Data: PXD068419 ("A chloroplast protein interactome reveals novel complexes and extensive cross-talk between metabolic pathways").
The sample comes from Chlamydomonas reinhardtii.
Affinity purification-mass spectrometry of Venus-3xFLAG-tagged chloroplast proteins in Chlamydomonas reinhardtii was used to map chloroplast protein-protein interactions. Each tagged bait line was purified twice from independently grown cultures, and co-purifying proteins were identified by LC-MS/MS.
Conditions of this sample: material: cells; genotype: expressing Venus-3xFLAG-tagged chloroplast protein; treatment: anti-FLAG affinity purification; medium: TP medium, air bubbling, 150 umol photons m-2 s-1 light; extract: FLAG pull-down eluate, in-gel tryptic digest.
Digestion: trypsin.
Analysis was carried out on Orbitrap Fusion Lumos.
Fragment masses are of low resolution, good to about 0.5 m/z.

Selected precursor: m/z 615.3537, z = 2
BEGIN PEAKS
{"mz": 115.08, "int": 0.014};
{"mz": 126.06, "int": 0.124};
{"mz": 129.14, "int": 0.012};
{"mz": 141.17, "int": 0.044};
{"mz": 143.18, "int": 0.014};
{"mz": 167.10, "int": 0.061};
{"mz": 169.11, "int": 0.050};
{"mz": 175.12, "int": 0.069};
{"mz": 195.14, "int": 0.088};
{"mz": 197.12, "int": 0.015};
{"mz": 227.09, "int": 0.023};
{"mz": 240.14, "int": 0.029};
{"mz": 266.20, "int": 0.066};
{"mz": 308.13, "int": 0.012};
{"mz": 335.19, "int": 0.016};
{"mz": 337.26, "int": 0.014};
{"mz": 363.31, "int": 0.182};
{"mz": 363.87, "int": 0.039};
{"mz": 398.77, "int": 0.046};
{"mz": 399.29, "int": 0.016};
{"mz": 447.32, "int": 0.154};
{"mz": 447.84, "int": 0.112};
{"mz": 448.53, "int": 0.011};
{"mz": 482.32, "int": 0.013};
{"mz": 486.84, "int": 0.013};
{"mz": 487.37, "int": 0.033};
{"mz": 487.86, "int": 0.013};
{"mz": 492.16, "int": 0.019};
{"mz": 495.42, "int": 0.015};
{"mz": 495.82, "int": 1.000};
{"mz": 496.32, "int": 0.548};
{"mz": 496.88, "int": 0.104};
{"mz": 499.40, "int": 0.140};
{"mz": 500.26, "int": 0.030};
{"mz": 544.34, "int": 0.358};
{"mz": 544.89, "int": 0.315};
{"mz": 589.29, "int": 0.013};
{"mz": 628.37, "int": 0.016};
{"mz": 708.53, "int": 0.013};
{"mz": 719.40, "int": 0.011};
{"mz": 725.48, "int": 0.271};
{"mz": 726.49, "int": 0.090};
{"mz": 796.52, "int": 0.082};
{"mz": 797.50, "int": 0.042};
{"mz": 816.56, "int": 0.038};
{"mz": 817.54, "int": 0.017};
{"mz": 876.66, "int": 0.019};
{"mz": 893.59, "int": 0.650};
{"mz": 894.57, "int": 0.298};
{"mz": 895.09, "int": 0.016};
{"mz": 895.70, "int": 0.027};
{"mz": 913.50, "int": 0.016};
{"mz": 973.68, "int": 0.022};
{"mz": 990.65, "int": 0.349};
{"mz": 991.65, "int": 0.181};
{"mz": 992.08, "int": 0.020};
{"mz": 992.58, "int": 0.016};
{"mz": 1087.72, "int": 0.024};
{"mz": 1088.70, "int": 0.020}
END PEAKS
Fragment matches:
* 126.06 = b2-17
* 175.12 = y1
* 240.14 = b3
* 363.31 = y6^2
* 398.77 = y7^2
* 447.32 = y8^2
* 487.37 = b6-18
* 495.82 = y9^2
* 499.40 = y4
* 500.26 = y4+i
* 544.34 = y10^2
* 725.48 = y6
* 726.49 = y6+i
* 796.52 = y7
* 797.50 = y7+i
* 893.59 = y8
* 894.57 = y8+i
* 973.68 = y9-17
* 990.65 = y9
* 991.65 = y9+i
* 1087.72 = y10
* 1088.70 = y10+i
Candidates, best first:
- AAPPPAPEPVKR	very strong, 99%
Mods: none
Calculated mass: 1228.6928 Da
Mass error: +0.0 ppm
Matched intensity: 69%
Backbone bonds with an ion: 7 of 11
Taxon: Chlamydomonas reinhardtii
Observed mass: 1228.693 Da
Residues the ladder does not order: P7-E8, P9-K11